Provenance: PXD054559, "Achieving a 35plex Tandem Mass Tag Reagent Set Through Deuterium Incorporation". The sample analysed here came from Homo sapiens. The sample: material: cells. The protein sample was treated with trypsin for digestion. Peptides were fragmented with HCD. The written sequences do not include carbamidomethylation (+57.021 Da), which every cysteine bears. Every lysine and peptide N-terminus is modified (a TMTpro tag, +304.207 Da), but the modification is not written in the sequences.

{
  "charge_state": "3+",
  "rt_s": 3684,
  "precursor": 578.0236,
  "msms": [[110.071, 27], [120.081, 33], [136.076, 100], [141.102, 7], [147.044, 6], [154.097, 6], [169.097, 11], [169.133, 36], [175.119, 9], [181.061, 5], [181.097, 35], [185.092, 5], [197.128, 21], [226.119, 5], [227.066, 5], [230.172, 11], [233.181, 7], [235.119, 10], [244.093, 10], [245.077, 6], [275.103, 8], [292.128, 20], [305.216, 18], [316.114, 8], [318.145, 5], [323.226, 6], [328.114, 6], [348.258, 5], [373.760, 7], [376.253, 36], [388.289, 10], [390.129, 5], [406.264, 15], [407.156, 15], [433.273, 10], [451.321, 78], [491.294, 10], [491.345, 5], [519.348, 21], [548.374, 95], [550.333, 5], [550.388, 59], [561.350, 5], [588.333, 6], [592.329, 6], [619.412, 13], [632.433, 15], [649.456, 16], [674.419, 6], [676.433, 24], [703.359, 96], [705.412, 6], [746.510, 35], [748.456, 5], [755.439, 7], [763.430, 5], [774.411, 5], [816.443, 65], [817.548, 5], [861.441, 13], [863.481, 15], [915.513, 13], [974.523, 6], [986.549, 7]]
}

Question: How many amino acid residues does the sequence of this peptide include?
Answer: A total of 11 residues.

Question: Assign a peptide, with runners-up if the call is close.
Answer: APDDLVAPVVK
Posterior probability: 0.99

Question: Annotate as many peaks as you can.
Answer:
  305.216 whole tag
  328.114 int. PDD
  348.258 a1+
  373.760 y4++
  376.253 b1+
  451.321 y1+
  550.388 y2+
  588.333 b3+
  632.433 y3-NH3+
  649.456 y3+
  703.359 b4+
  746.510 y4+
  816.443 b5+
  817.548 y5+
  915.513 b6+
  986.549 b7+

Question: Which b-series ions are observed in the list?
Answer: b1, b3, b4, b5, b6 and b7.

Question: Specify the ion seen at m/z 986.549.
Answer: The identity of the m/z 986.549 peak is b7+: the first 7 residues (APDDLVA), charge 1+.

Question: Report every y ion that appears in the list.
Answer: y1, y2, y3, y4 and y5.

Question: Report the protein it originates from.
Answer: U4/U6 small nuclear ribonucleoprotein Prp4 (PRPF4, O43172), residues 16 to 26.